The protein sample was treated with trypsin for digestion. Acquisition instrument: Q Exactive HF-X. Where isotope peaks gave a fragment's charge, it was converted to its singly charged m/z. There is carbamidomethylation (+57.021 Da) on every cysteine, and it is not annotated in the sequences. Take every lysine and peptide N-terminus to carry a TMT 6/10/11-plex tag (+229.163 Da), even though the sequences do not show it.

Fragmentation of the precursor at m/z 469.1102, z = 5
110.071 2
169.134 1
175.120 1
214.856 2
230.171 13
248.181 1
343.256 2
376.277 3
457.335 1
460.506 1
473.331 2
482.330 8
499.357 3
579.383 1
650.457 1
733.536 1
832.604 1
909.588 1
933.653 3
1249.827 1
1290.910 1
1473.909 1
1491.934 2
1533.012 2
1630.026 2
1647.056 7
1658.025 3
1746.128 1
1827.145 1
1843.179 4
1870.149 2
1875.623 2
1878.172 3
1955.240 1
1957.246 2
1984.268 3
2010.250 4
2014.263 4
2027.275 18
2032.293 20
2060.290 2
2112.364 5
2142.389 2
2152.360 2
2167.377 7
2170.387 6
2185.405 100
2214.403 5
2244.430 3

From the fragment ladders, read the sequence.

In neutral form, the 5+ precursor at m/z 469.1102 has a mass of 2340.515 Da.

y ions, from the C-terminus, starting at water plus a proton (19.018):
y1 376.277: +357.259 = K(+229.16)
y2 733.536: +357.259 = K(+229.16)
y3 832.604: +99.068 = V
y4 933.653: +101.049 = T
y5 1290.910: +357.257 = K(+229.16)
y7 1533.012: +242.102 = a gap that could be N + Q
y8 1647.056: +114.044 = N
y9 1746.128: +99.072 = V
y10 1843.179: +97.051 = P
The whole peptide (MH+) lies 498.34 above the last y ion, matching a gap that could be L/I + R, after taking off the terminal +229.16

b-ion series, N-terminus onward, starting at 1.007 (a proton):
b1 343.256: +342.249 = L/I with the terminal +229.16
b2 499.357: +156.101 = R

What the steps support is LRPVN<gap 242.102>KTVKK; they leave the rest open. Read L as L or I.

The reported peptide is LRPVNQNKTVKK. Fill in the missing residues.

QN weighs 242.102, for the gap of 242.102.
The whole peptide comes to 2340.514 Da, against 2340.515 measured.

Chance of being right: 0.99
Matched peaks:
376.28  y(1)
733.54  y(2)
832.60  y(3)
933.65  y(4)
1290.91  y(5)
1533.01  y(7)
1647.06  y(8)
1746.13  y(9)
1843.18  y(10)
343.26  b(1)
499.36  b(2)
1630.03  y(8)-NH3
482.33  b(2)-NH3
579.38  b(3)-NH3
230.17  intact tag